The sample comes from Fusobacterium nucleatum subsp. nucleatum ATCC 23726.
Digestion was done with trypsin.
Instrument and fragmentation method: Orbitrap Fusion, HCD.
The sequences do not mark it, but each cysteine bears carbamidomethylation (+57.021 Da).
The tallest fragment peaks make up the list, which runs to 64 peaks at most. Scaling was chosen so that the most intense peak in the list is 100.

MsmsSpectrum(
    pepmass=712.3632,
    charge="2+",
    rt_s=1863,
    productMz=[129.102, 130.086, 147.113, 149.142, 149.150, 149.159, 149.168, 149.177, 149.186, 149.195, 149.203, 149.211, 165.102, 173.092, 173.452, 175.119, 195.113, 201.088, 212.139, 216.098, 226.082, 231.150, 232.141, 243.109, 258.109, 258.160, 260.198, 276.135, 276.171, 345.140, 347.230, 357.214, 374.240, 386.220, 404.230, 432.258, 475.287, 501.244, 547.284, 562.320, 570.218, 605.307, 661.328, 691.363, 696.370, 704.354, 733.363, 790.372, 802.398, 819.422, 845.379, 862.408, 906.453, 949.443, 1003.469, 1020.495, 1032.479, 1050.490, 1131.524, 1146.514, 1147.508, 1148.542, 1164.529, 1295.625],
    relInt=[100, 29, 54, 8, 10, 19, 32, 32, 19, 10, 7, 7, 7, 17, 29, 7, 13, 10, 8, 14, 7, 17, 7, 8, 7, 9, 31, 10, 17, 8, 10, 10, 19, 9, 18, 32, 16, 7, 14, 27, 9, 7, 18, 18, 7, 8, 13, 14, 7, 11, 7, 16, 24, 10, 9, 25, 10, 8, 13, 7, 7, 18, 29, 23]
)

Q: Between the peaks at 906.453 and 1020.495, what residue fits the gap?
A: The residue mass of asparagine (N) is 114.043, which matches the gap of 114.042.

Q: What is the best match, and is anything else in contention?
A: KFQNSQESTNIK (high)

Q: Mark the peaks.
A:
mz,ion
129.102,y1-H2O
130.086,y1-NH3
147.113,y1
216.098,internal SQ
243.109,internal QN
258.109,internal QE
258.160,b2-H2O
260.198,y2
276.135,internal FQ
276.171,b2
345.140,internal SQE
357.214,y3-NH3
374.240,y3
386.220,b3-H2O
404.230,b3
475.287,y4
501.244,b4-NH3
562.320,y5
605.307,b5
691.363,y6
733.363,b6
802.398,y7-NH3
819.422,y7
845.379,b7-NH3
862.408,b7
906.453,y8
949.443,b8
1003.469,y9-NH3
1020.495,y9
1032.479,b9-H2O
1050.490,b9
1131.524,y10-NH3
1146.514,b10-H2O
1147.508,b10-NH3
1164.529,b10
1295.625,y11

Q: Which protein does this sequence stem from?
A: TolC family protein (HMPREF0397_1344, D5RDQ9), residues 48 to 59.

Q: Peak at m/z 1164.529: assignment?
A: The ion at m/z 1164.529 is b10, corresponding to the first 10 residues (KFQNSQESTN), charge 1+.